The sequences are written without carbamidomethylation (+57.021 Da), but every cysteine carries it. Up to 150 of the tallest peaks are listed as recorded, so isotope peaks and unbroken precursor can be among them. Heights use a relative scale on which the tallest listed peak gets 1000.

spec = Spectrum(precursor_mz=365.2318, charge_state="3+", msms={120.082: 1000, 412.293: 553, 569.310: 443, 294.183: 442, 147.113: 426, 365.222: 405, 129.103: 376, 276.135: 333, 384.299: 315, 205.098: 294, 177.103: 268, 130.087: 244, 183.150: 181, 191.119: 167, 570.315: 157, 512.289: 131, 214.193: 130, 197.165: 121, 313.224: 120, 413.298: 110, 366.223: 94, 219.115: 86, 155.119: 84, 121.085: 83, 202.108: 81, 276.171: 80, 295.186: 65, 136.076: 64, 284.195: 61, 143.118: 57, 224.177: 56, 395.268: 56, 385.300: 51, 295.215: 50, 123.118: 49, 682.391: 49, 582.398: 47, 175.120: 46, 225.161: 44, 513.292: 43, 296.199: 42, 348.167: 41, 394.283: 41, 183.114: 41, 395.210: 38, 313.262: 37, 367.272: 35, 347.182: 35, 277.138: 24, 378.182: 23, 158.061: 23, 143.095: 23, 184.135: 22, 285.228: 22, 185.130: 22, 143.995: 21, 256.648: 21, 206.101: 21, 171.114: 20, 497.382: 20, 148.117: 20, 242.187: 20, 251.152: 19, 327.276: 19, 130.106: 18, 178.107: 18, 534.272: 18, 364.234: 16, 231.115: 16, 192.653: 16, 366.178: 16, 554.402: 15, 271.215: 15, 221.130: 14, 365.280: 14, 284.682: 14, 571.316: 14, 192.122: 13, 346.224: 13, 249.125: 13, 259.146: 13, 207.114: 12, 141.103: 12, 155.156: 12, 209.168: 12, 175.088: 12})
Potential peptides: {"KIAVLGFAFK": "99%"}
Modifications: none
Monoisotopic mass: 1092.6696 Da
Precursor error: +3.7 ppm
Share of listed intensity explained: 80%
Backbone bonds with an ion: 8 of 9
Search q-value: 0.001
Observed mass: 1092.674 Da
Stretches of unproven order: K1-I2
Assignments: immonium F at 120.082, b(4) at 412.293, y(5) at 569.310, y(2) at 294.183, y(1) at 147.113, y(1)-18 at 129.103, int. GFA at 276.135, a(4) at 384.299, int. GF at 205.098, int. GF-28 at 177.103, y(1)-17 at 130.087, int. FA-28 at 191.119, y(5) iso1 at 570.315, y(4) at 512.289, a(2) at 214.193, b(3) at 313.224, b(4) iso1 at 413.298, int. FA at 219.115, immonium F iso1 at 121.085, y(2)-18 at 276.171, y(2) iso1 at 295.186, int. IAV at 284.195, int. AV-28 at 143.118, b(2)-18 at 224.177, b(4)-17 at 395.268, a(4) iso1 at 385.300, b(3)-18 at 295.215, y(6) at 682.391, b(6) at 582.398, b(2)-17 at 225.161, y(4) iso1 at 513.292, b(3)-17 at 296.199, b(4)-18 at 394.283, y(3)^2+ at 183.114, int. GFA iso1 at 277.138, a(3) at 285.228, int. IA at 185.130, y(4)^2+ at 256.648, int. GF iso1 at 206.101, int. AV at 171.114, y(1) iso1 at 148.117, b(2) at 242.187, y(1)-18 iso1 at 130.106, int. GF-28 iso1 at 178.107, a(6) at 554.402, y(5) iso2 at 571.316, int. FA-28 iso1 at 192.122

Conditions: The material is from Arabidopsis thaliana. Sample conditions: strain: Col-0; genotype: wild type; material: seedlings (cotyledons); treatment: none (no lincomycin); time: 6 days after sowing; extract: soluble protein fraction. Digestion was done with trypsin. MS instrument: Q Exactive.